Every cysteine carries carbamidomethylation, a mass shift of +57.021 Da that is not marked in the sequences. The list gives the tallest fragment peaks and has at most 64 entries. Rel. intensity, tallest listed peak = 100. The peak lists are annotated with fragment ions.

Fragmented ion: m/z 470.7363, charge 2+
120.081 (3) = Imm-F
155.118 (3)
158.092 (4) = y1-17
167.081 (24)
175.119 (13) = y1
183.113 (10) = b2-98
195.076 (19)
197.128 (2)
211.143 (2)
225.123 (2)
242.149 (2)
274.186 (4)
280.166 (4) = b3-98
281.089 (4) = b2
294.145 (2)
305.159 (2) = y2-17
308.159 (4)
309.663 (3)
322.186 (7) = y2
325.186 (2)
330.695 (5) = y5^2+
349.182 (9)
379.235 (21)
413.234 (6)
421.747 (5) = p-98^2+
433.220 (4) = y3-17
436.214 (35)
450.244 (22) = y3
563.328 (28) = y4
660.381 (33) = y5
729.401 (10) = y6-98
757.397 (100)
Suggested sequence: IS[+79.9663]PLQFR (low, 50%); else LS[+79.9663]PLQFR (low, 50%)

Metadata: The biological source of the sample is Homo sapiens. The sample: material: cancer cell line. The digestion used trypsin. Measured on Q Exactive Plus.